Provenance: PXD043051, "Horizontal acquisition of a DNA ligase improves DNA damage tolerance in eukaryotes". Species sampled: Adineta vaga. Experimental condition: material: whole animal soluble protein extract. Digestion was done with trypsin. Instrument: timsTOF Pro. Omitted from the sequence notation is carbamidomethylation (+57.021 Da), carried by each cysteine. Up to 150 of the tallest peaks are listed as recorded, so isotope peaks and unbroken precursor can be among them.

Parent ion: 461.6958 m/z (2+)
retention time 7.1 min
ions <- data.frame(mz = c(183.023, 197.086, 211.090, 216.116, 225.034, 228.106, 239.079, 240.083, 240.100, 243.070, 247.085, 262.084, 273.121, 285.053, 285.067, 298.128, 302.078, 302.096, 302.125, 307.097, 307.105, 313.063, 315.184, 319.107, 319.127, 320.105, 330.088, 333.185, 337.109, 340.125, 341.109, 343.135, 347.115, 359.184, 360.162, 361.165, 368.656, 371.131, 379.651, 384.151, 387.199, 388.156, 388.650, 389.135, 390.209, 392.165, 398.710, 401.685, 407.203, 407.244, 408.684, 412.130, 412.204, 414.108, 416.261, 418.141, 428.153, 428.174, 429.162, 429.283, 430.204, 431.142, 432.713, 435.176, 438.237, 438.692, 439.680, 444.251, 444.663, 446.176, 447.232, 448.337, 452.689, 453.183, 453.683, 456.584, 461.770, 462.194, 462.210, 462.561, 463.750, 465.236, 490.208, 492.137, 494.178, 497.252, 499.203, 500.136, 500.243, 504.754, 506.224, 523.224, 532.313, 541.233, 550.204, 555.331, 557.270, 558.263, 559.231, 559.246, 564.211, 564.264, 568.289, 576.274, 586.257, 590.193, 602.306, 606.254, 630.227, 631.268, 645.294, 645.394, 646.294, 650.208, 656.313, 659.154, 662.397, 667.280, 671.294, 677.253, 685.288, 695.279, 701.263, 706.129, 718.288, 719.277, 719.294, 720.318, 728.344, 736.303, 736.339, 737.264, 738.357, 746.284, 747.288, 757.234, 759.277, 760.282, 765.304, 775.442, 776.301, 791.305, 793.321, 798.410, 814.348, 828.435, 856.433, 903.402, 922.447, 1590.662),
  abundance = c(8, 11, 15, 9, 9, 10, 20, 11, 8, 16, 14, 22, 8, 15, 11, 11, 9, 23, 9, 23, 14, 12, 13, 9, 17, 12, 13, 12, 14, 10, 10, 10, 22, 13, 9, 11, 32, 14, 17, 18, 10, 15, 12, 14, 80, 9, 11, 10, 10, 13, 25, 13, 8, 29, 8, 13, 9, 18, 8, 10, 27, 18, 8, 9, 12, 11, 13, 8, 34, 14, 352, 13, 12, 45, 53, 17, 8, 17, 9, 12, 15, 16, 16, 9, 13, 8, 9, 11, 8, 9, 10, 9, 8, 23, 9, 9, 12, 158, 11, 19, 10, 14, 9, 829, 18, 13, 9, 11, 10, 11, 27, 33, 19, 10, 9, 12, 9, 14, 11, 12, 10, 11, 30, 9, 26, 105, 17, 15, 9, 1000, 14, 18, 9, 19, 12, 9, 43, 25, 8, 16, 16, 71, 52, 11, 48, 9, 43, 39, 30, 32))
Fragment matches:
* 333.185 = y3
* 390.209 = y4
* 447.232 = y5
* 576.274 = y6
* 736.303 = y7
* 368.656 = y7^2
* 347.115 = b2
* 590.193 = b5
* 430.204 = y5-NH3
* 558.263 = y6-H2O
* 559.246 = y6-NH3
* 718.288 = y7-H2O
* 719.277 = y7-NH3
* 319.127 = a2
* 452.689 = prec-H2O^2
* 453.183 = prec-NH3^2
* 273.121 = internal GGAS
* 719.294 = y7-H2O+i
Proposed peptide: WCEGGASR
Estimated probability: 99%
Mods: only the fixed ones
Elemental formula: C37H55N13O13S
Calculated monoisotopic mass: 921.3763 Da
Error: +0.8 ppm
Matched intensity: 58%
Measured neutral mass: 921.377 Da
Order not fixed by the main ion series: A6-R8